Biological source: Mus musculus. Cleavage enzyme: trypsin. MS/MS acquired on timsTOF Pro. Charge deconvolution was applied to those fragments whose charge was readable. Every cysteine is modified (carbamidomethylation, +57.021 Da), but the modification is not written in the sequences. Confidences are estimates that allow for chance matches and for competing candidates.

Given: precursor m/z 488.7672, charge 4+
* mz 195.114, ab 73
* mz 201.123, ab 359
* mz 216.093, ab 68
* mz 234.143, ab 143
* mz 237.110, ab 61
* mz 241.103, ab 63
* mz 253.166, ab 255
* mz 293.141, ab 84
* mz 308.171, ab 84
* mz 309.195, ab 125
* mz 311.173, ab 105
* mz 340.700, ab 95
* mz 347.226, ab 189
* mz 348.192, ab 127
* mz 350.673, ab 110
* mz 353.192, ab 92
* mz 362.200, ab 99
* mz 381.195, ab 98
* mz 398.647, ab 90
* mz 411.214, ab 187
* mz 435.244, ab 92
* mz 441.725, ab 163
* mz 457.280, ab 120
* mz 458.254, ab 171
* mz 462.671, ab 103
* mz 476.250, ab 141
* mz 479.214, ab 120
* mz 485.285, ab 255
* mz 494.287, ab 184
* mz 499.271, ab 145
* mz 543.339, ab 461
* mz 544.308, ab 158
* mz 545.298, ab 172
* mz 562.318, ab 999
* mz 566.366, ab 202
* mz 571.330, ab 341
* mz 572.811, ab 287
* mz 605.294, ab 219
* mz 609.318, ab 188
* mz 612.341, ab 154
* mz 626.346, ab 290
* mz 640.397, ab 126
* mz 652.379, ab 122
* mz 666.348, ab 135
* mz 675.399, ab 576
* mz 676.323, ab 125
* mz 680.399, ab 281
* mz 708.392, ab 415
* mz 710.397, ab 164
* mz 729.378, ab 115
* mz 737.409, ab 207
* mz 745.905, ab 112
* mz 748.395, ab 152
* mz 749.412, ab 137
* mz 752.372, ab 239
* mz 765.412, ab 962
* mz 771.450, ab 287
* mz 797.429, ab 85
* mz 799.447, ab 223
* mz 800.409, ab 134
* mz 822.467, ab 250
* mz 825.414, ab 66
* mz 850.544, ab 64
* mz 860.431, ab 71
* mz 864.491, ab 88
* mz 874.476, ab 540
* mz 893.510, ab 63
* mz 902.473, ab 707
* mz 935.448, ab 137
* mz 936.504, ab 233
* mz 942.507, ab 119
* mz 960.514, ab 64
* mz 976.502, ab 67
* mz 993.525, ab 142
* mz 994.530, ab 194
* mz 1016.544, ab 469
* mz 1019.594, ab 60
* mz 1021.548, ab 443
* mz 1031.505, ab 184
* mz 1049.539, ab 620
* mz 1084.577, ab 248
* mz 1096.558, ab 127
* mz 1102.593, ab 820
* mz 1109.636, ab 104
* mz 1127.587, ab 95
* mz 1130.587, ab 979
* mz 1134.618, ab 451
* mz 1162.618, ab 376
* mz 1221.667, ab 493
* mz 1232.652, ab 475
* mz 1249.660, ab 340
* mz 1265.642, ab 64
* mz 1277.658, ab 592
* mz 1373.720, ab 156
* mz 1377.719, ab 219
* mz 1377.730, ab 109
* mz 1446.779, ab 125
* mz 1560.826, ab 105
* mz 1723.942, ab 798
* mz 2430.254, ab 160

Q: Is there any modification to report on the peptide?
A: No modifications to list.

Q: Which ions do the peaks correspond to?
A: 201.12 a2; 234.14 y2; 347.23 y3; 348.19 internal-FLS; 457.28 y4-H2O; 458.25 y4-NH3; 476.25 internal-FLSQ; 479.21 internal-FHGH; 544.31 y5-H2O; 545.30 y5-NH3; 562.32 y5; 652.38 b6; 675.40 y6; 771.45 a7; 797.43 y14-NH3++; 799.45 b7; 822.47 y7; 936.50 b8; 942.51 y8-NH3; 976.50 b9-NH3; 993.53 b9; 1016.54 y9; 1102.59 a10; 1130.59 b10; 1249.66 a11; 1277.66 b11; 1373.72 b12-NH3; 1723.94 y15

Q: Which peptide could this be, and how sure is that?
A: DILRPGFHGHFLSQLSK (prob. 0.99)

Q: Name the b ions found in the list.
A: b6, b7, b8, b9, b10 and b11.